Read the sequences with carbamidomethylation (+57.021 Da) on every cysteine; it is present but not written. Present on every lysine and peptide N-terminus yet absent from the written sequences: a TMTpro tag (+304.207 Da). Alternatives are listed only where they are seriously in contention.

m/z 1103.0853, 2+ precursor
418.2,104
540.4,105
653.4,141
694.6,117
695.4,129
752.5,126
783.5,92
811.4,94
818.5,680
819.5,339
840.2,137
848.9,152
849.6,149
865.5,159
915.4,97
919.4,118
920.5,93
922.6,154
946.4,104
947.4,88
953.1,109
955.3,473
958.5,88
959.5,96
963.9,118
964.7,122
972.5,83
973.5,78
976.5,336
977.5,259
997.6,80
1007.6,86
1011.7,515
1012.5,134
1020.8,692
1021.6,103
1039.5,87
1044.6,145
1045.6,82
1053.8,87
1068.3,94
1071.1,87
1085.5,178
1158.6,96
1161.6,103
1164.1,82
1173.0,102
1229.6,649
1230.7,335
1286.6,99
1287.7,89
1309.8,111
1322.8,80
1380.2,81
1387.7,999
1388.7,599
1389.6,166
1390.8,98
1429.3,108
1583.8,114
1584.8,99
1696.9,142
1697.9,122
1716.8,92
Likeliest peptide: LAPEEEAGGAGTPVITEIF, 99%
Modifications: only the fixed ones; Elemental formula: C93[13C]7H158N20[15N]2O33; Error: +1.1 ppm; Intensity explained: 49%; Bond coverage: 9 of 18; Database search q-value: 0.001; Neutral mass: 2204.156 Da; Order not fixed by the main ion series: P3-A7, P13-V14, T16-F19
Peak annotations: {"y7": 818.5, "y8": 919.4, "y9": 976.5, "y12": 1161.6, "y17": 1716.8, "b1": 418.2, "b7": 1044.6, "b9": 1158.6, "b10": 1229.6, "b11": 1286.6, "b12": 1387.7, "b14": 1583.8, "b15": 1696.9, "y9-H2O": 958.5, "y7 isotope": 819.5, "y9 isotope": 977.5, "b7 isotope": 1045.6, "b10 isotope": 1230.7, "b11 isotope": 1287.7, "b12 isotope": 1388.7, "b14 isotope": 1584.8, "b15 isotope": 1697.9}

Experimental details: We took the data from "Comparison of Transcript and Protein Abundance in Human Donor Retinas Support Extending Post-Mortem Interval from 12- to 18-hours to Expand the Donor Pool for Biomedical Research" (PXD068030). The sample material stems from Homo sapiens. Experimental condition: material: retina (macular punch inferior to fovea); mixed in multiplex: post-mortem interval 12 h and 18 h, 7 donors; fraction: high pH fraction 20% acetonitrile. Proteins were cut into peptides with trypsin. Instrument used: Orbitrap Eclipse. Fragmentation used: CID. Fragment masses are of low resolution, good to about 0.5 m/z.